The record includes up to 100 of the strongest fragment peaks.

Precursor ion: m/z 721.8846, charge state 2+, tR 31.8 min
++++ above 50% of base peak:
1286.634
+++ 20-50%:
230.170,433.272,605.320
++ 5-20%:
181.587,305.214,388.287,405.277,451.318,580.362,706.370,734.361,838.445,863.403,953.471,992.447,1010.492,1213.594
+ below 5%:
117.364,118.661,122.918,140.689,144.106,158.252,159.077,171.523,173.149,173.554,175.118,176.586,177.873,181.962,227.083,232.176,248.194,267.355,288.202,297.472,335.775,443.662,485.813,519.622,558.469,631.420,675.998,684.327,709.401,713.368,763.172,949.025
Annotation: 451.318 (y1 +K[TMTpro]), 580.362 (y2 +E), 709.401 (y3 +E), 838.445 (y4 +E), 953.471 (y5 +D), 1010.492 (y6 +G), 433.272 (b1 +[TMTpro]-Q), 605.320 (b3 +GD), 734.361 (b4 +E), 863.403 (b5 +E), 992.447 (b6 +E), 405.277 (a1), 706.370 (a4), 713.368 (parent-NH3^2+), 305.214 (cleaved tag)
Interpretation: [TMTpro]-QGDEEEK[TMTpro] (prob. 99%)
Modifications: a TMTpro tag on the N-terminus and a TMTpro tag on K7
Monoisotopic mass: 1441.7546 Da
Error: +0.0 ppm
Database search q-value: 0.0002

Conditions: Species sampled: Mus musculus. Recorded for this sample: material: chondrocytes; extract: total protein (unenriched); fraction: 10. The digestion used trypsin. Measurements were performed with Orbitrap Fusion Lumos as the instrument.